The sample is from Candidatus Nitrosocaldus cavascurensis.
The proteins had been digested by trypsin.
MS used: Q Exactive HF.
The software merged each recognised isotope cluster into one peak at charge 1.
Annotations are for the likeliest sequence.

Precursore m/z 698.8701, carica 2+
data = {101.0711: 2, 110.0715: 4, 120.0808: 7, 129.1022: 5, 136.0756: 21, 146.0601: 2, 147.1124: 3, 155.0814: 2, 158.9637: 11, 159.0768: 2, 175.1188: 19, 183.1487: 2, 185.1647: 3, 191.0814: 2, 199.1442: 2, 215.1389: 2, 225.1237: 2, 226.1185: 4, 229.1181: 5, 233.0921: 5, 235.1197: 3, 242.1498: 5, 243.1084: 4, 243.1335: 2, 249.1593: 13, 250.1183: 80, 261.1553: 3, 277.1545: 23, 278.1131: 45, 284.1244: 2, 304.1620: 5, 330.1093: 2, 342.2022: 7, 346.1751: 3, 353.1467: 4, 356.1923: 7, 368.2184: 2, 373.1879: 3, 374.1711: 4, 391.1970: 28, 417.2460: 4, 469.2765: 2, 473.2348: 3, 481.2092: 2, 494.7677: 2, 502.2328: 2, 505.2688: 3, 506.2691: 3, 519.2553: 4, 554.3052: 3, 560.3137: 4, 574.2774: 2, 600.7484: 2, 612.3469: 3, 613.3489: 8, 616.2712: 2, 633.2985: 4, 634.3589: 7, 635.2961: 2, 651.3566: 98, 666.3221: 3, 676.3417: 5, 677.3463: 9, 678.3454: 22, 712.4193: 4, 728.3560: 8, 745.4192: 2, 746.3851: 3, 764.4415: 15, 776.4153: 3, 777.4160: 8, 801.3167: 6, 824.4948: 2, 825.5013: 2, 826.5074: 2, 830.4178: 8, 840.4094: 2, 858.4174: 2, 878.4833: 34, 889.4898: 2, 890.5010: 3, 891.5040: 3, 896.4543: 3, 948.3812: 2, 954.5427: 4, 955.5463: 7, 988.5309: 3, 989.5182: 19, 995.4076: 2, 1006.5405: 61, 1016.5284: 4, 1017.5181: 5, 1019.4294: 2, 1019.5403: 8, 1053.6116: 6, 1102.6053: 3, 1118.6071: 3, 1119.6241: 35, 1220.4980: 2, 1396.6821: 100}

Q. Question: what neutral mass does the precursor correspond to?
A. 1395.726 Da, obtained as 2 × (m/z − 1.00728).

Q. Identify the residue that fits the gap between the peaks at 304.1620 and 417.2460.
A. The step is 113.0840; leucine or isoleucine (L/I) has residue mass 113.0841 and matches it.

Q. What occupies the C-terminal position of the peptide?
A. R = arginine.

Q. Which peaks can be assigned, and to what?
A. 175.1188: y1 +R, 304.1620: y2 +E, 417.2460: y3 +L, 554.3052: y4 +H, 651.3566: y5 +P, 764.4415: y6 +I, 878.4833: y7 +N, 1006.5405: y8 +Q, 1119.6241: y9 +I, 560.3137: y9++, 278.1131: b2 +NY, 391.1970: b3 +I, 519.2553: b4 +Q, 633.2985: b5 +N, 746.3851: b6 +I, 988.5309: y8-H2O, 989.5182: y8-NH3, 494.7677: y8-H2O++, 1102.6053: y9-NH3, 373.1879: b3-H2O, 374.1711: b3-NH3, 502.2328: b4-NH3, 616.2712: b5-NH3, 250.1183: a2, 215.1389: LE-CO internal, 225.1237: LE-H2O internal, 235.1197: PH internal, 242.1498: IQ internal, 243.1084: QN internal, 243.1335: LE internal, 249.1593: YI-CO internal, 277.1545: YI internal, 356.1923: IQN internal, 469.2765: IQNI internal, 101.0711: immonium Q, 110.0715: immonium H, 136.0756: immonium Y

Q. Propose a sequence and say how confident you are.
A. NYIQNIPHLER (99%)

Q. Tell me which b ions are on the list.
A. b2, b3, b4, b5 and b6.

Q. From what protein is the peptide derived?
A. NADH-quinone oxidoreductase subunit D (nuoD, A0A2K5AP99), residues 82 to 92.